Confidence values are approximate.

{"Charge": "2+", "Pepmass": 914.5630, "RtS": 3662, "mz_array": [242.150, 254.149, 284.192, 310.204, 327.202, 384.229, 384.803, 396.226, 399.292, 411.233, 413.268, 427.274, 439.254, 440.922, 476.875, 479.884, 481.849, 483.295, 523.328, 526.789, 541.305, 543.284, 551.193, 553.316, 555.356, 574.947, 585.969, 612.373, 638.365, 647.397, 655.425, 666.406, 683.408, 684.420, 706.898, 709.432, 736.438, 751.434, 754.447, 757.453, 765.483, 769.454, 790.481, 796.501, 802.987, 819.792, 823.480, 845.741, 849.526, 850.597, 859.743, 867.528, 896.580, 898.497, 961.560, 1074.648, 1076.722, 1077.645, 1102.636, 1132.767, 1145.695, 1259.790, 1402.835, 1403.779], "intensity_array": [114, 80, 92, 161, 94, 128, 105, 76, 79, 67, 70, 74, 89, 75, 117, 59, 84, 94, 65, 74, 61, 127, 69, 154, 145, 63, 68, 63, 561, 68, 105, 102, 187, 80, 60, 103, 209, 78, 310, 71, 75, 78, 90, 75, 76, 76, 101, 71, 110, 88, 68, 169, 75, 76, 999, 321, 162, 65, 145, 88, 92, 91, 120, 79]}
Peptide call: AAAIVGSLALPLLSAAVYK
How sure: strong
Mods: none | Precursor error: +13.4 ppm | Intensity explained: 38% | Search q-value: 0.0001 | Observed mass: 1827.111 Da
Peak assignments:
242.150,int(AAV)
327.202,b4
483.295,b6
683.408,b8
736.438,b9-H2O
751.434,y7
754.447,b9
849.526,b10-H2O
867.528,b10
961.560,y9
1074.648,y10
1145.695,y11
1259.790,b14-H2O
1402.835,y14

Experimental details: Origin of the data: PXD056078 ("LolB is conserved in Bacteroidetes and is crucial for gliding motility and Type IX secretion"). Sample organism: Flavobacterium johnsoniae. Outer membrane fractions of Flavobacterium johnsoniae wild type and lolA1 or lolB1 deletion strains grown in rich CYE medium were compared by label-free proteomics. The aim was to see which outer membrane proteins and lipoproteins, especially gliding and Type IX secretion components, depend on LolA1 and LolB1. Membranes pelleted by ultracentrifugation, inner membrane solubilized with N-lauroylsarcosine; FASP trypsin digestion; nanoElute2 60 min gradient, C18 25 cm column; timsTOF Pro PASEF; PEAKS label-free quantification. Proteins were cut into peptides with trypsin. The mass spectrometer used for acquisition was timsTOF Pro.